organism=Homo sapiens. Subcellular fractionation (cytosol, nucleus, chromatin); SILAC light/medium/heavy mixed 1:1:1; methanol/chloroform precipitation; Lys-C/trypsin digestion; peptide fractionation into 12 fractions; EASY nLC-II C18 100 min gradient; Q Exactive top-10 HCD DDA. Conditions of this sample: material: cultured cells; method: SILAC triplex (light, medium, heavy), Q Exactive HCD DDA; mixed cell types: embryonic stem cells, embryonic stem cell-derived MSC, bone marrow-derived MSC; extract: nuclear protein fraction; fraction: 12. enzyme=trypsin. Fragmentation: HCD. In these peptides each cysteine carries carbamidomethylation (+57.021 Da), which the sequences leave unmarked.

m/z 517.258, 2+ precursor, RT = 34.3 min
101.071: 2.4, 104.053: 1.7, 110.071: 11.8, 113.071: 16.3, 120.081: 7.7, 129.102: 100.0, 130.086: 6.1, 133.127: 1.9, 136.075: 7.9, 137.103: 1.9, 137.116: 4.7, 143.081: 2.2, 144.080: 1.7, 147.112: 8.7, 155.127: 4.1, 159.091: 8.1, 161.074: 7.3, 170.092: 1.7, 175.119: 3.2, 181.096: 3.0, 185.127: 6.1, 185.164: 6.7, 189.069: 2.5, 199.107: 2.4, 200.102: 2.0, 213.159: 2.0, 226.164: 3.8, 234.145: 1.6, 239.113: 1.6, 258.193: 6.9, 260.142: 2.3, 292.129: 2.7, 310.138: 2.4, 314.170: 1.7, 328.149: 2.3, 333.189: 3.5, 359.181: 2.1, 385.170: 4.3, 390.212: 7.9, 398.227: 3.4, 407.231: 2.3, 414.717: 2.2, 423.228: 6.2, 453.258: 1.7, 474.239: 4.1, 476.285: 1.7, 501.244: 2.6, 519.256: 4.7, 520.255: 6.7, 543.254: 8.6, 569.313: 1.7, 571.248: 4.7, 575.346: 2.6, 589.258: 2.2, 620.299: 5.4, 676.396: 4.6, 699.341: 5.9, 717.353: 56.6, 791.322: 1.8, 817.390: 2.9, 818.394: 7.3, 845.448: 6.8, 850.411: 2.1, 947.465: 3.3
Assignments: 147.112 = y1 +K, 333.189 = y2 +W, 390.212 = y3 +G, 519.256 = y4 +E, 620.299 = y5 +T, 717.353 = y6 +P, 359.181 = y6^2, 845.448 = y7 +K, 423.228 = y7^2, 189.069 = b2 +GM, 129.102 = y1-18, 130.086 = y1-17, 501.244 = y4-18, 699.341 = y6-18, 414.717 = y7-17^2, 161.074 = a2, 310.138 = PTE-18 internal, 328.149 = PTE internal, 385.170 = PTEG internal, 571.248 = PTEGW internal, 104.053 = M immonium, 159.091 = W immonium
Interpretation: GMKPTEGWK [0.99]
Molecular formula: C46H72N12O13S
Intensity explained: 60%
Backbone bonds with an ion: 7 of 8
Protein's organism: Homo sapiens
Measured neutral mass: 1032.501 Da
Stretches of unproven order: G1-M2